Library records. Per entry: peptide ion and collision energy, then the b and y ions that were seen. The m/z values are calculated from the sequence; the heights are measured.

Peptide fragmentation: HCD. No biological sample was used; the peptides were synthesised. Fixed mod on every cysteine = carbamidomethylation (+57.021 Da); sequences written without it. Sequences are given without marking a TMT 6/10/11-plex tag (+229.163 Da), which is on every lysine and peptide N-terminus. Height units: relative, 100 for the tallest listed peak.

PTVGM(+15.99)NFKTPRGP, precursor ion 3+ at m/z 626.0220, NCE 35
116.071	19	y1
173.092	50	y2
426.246	100	y4
428.271	38	b2
442.779	19	y6++
516.314	31	y7++
527.294	19	y5
527.339	35	b3
573.335	50	y8++
584.361	62	b4
675.386	50	b8++
724.898	12	y11++
725.910	38	b9++
731.396	12	b5
775.422	12	y12++
845.439	12	b6
884.552	19	y6

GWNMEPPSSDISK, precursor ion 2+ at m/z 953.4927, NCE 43
287.192	54	b1
376.276	32	y1
463.308	42	y2
473.271	36	b2
530.298	3	y8++
576.392	36	y3
587.314	100	b3
717.361	3	y11++
718.354	34	b4
778.451	7	y5
847.397	28	b5
865.483	6	y6
944.450	4	b6
962.536	14	y7
1059.588	23	y8
1330.594	1	b10

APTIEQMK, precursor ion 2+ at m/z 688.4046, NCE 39
301.207	100	b1
376.276	40	y1
398.260	5	b2
499.308	16	b3
507.316	27	y2
538.305	4	y7++
612.392	12	b4
635.375	24	y3
741.434	13	b5
764.417	24	y4
869.493	10	b6
877.501	9	y5
978.549	5	y6
1000.534	4	b7
1075.602	36	y7

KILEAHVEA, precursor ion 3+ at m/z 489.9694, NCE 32
219.098	2	y2
294.218	1	b1++
318.166	2	y3
350.760	2	b2++
407.302	4	b3++
471.823	33	b4++
507.342	100	b5++
575.871	53	b6++
625.405	3	b7++
942.639	2	b4
1013.676	7	b5

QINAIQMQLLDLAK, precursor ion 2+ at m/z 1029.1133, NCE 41
358.229	100	b1
376.276	59	y1
447.313	33	y2
471.313	31	b2
560.397	46	y3
585.356	71	b3
656.393	66	b4
675.424	19	y4
769.477	37	b5
788.508	12	y5
897.536	23	b6
901.592	5	y6
1028.576	6	b7
1156.635	5	b8
1160.691	4	y8

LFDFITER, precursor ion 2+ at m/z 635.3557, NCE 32
175.119	47	y1
304.162	4	y2
343.254	23	b1
405.209	5	y3
490.323	8	b2
518.293	4	y4
605.350	100	b3
665.362	97	y5
752.418	47	b4
780.389	9	y6
865.502	37	b5
927.457	34	y7
966.550	16	b6
1095.592	26	b7

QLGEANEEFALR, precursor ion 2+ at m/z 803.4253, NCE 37
175.119	84	y1
288.203	7	y2
358.229	100	b1
359.240	14	y3
471.313	35	b2
506.309	47	y4
528.334	16	b3
635.351	29	y5
657.377	47	b4
728.414	28	b5
764.394	10	y6
842.457	30	b6
878.437	12	y7
949.474	37	y8
971.500	28	b7
1078.516	10	y9
1100.542	52	b8
1135.538	52	y10
1247.611	16	b9
1248.622	60	y11
1318.648	13	b10